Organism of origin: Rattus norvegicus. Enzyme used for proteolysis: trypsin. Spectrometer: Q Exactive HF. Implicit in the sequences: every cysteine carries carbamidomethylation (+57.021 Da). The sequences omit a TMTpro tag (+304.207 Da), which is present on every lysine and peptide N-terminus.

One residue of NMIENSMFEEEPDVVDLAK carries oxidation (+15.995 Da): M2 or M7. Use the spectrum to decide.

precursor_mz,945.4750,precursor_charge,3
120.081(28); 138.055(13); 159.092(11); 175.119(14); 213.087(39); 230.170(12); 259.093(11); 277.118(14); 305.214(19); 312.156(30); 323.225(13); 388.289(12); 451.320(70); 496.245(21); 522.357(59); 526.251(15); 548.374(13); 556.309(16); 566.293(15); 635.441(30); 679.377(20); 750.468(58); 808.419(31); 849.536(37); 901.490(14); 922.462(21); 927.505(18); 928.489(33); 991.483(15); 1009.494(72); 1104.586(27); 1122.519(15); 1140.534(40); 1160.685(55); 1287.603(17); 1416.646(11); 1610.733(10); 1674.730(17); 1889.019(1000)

Agreement with b4 at 808.419, b5 at 922.462 and b6 at 1009.494 is found for M2 but not for M7. The modified site is M2, giving NM(+15.99)IENSMFEEEPDVVDLAK.

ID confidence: 99%
Ion assignments: 120.081 imm(F), 305.214 tag ion, 312.156 int. PDV, 451.320 y1, 522.357 y2, 526.251 int. PDVVD, 566.293 b2, 635.441 y3, 679.377 b3, 750.468 y4, 808.419 b4, 849.536 y5, 922.462 b5, 991.483 b6-H2O, 1009.494 b6, 1122.519 b7-H2O, 1140.534 b7, 1160.685 y8, 1287.603 b8, 1416.646 b9, 1610.733 b11-CH4SO, 1674.730 b11